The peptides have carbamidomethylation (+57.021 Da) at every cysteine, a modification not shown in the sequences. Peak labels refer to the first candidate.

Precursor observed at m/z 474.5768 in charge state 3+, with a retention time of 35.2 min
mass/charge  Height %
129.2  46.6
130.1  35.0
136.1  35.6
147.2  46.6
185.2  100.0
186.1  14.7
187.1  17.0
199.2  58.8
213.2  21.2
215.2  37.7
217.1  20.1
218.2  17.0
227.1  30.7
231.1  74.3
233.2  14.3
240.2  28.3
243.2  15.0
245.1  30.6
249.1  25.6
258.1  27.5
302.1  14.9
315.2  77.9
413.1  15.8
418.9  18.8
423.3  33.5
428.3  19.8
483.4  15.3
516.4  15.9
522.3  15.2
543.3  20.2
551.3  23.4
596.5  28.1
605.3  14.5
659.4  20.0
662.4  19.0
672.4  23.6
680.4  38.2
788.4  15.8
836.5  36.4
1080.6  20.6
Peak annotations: 185.2 is a2, 129.2 is y1-H2O, 147.2 is y1, 680.4 is y5, 836.5 is y7, 423.3 is y3, 596.5 is y10-H2O++, 258.1 is y2-H2O, 551.3 is y4, 213.2 is b2, 1080.6 is y9, 418.9 is y7++, 483.4 is y8++, 605.3 is y10++
Rank 1: VLEDEGVEKFEK, high
PTMs: none; Error: -0.0 ppm; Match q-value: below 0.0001; Source protein: Transaldolase (tal, A0QWX9); Protein positions: 342-353; Precursor neutral mass: 1420.709 Da

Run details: Sample species: Mycolicibacterium smegmatis. The sample: material: whole cells; medium: Middlebrook 7H9; time: mid-exponential phase (OD600 0.8); genotype: nagA deletion mutant. Proteins were subjected to digestion with trypsin. For these measurements the instrument was Orbitrap Fusion. Fragments were measured at unit resolution, so match them within 0.5 m/z.